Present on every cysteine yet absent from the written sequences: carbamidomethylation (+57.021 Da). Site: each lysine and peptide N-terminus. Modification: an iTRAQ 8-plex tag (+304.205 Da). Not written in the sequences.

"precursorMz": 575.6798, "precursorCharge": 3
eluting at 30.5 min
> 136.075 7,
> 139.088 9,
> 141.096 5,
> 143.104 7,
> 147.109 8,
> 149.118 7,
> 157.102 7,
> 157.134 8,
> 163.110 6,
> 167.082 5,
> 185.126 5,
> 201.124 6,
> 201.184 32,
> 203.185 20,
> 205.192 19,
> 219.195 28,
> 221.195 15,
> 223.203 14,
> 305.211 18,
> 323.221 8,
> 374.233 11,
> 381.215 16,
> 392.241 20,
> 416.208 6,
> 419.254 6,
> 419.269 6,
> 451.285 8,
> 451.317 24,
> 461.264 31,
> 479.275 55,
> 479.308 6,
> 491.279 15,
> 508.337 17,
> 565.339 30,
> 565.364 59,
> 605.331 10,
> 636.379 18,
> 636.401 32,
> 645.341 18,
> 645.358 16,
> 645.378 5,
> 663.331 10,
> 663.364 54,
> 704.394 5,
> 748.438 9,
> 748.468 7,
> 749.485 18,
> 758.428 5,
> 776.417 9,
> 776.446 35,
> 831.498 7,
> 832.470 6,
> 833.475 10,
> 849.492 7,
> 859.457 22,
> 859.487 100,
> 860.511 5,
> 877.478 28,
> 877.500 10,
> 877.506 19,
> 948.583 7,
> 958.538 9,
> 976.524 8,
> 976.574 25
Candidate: SSPSLTVLAGGK
Confidence: 99%
Close rivals: none found
PTMs: only the fixed ones
Share of listed intensity explained: 51%
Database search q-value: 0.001
Protein: Multifunctional fusion protein (ALDH4A1, A0ABI7YPM2)
Organism: Felis catus
Residues whose order the peaks leave open: P3-S4
Ions assigned: 859.487 b_6-H2O, 565.364 y_3, 479.275 b_2, 663.364 b_4, 776.446 b_5, 636.401 y_4, 461.264 b_2-H2O, 976.574 b_7, 451.317 y_1, 392.241 b_1, 305.211 tag ion, 749.485 y_5, 508.337 y_2, 645.358 b_4-H2O, 877.500 b_6, 958.538 b_7-H2O, 451.285 a_2, 201.124 internal-SL, 758.428 b_5-H2O

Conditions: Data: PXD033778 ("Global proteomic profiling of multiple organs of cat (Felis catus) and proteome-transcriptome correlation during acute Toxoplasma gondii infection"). The analysed material came from Felis catus. Recorded for this sample: time: 7 days post-infection. Protease: trypsin. Measured on TripleTOF 5600.